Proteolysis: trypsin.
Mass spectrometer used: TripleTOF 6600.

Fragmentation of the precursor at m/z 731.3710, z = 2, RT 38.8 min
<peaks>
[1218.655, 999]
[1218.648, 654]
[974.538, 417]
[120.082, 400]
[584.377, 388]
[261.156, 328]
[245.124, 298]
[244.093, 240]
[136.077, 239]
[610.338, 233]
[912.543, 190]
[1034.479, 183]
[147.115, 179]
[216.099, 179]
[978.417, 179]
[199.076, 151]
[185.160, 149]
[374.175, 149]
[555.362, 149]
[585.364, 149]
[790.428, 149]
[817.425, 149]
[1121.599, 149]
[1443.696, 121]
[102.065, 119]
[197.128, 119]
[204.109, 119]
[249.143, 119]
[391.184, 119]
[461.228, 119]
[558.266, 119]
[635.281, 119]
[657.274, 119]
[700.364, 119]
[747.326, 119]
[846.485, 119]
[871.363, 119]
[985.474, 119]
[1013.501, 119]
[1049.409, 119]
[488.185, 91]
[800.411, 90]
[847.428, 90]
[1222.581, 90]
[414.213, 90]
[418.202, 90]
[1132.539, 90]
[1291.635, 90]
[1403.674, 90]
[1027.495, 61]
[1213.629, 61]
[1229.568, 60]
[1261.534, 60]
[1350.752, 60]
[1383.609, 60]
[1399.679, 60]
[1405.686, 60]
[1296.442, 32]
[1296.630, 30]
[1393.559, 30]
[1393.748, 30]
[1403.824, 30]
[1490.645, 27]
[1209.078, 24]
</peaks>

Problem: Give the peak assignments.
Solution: 147.12 [y1], 261.16 [y3], 584.38 [y6], 974.54 [y9], 1121.60 [y10], 1218.66 [y11], 244.09 [b2], 216.10 [a2], 374.18 [int(EPF)], 635.28 [int(PFENF)], 120.08 [immonium F]

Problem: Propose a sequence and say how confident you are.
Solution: NEPFENFPLLGGK (99%)

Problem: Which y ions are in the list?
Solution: y1, y3, y6, y9, y10 and y11.

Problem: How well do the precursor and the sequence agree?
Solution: Theoretical m/z = 731.3723, thus error = -1.7 ppm.